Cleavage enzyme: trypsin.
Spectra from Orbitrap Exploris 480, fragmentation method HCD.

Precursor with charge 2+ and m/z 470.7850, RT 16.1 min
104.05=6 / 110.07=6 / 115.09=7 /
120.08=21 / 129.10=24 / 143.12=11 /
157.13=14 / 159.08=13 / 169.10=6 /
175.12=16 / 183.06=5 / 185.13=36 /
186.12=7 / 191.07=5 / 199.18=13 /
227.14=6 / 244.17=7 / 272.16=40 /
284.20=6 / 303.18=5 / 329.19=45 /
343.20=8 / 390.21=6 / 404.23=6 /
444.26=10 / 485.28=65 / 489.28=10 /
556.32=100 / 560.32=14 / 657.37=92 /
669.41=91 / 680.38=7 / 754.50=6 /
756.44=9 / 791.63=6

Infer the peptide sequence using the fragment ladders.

Neutral mass 939.555 Da (precursor m/z 470.7850, 2+).

y ions in order from the C-terminus, measured from water plus a proton (19.018):
y1 175.12: +156.10 = R
y2 303.18: +128.06 = Q
y3 390.21: +87.03 = S
y4 489.28: +99.07 = V
y5 560.32: +71.04 = A
y6 657.37: +97.05 = P
y7 756.44: +99.07 = V
Last y ion to MH+: 184.12 = possibly A + L/I (order not shown)

For the b series, read from the N-terminus and start from a proton (1.007):
b2 185.13: +184.12 = possibly A + L/I (order not shown)
b3 284.20: +99.07 = V

These steps get as far as (184.12 Da)VPAVSQR, leaving the gaps open.

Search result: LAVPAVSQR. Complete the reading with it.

The gap of 184.12 is LA, calculated 184.121.
Whole peptide: calculated 939.550 Da, measured 939.555.

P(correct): 0.99
Marked peaks: 157.13 = a2+ | 175.12 = y1+ | 185.13 = b2+ | 284.20 = b3+ | 303.18 = y2+ | 329.19 = y6++ | 390.21 = y3+ | 489.28 = y4+ | 560.32 = y5+ | 657.37 = y6+ | 756.44 = y7+